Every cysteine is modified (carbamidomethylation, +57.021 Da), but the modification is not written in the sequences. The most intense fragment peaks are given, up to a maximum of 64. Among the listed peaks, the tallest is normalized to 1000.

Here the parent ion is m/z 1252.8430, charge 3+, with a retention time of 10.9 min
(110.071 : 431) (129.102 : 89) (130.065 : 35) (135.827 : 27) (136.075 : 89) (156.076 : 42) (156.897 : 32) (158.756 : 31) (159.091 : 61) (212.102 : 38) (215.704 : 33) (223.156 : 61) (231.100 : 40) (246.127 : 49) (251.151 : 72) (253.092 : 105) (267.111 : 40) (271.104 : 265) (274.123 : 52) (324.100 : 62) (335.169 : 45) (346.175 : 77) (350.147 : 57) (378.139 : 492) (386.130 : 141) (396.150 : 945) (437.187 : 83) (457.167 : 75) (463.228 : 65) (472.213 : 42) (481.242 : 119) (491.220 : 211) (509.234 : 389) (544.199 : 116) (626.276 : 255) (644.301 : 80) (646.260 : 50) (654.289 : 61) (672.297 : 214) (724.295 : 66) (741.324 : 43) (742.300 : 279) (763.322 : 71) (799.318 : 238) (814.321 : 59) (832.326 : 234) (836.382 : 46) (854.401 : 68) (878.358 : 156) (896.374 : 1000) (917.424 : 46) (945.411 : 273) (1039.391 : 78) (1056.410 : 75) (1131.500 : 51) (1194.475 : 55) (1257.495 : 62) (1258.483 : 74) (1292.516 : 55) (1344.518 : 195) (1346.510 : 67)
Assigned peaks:
  271.104 y2 +HD
  386.130 y3 +D
  457.167 y4 +A
  544.199 y5 +S
  742.300 y7 +PT
  799.318 y8 +G
  896.374 y9 +P
  1056.410 y10 +C
  1257.495 y12 +SN
  1344.518 y13 +S
  396.150 b3 +EEH
  509.234 b4 +L
  672.297 b5 +Y
  832.326 b6 +C
  945.411 b7 +I
  1131.500 b8 +W
  646.260 b9^2 +C
  253.092 y2-18
  724.295 y7-18
  878.358 y9-18
  378.139 b3-18
  491.220 b4-18
  654.289 b5-18
  814.321 b6-18
  231.100 a2
  481.242 a4
  644.301 a5
  917.424 a7
  223.156 internal HL-28
  246.127 internal CI-28
  251.151 internal HL
  267.111 internal EH
  274.123 internal CI
  324.100 internal YC
  437.187 internal LYC
  110.071 Imm-H
  136.075 Imm-Y
  159.091 Imm-W
Match: EEHLYCIWCGTAYEDKEDLSSNCPGPTSADHD (prob. 99%)
Chemical formula: C157H226N42O60S3
Monoisotopic mass: 3755.5087 Da
Explained intensity: 83%
Bonds covered: 17 of 31

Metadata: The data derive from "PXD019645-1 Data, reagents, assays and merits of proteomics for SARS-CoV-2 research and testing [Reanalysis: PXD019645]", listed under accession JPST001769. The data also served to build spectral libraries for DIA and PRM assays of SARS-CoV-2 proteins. Proteins were subjected to digestion with trypsin. The instrument in this experiment was Orbitrap Fusion Lumos.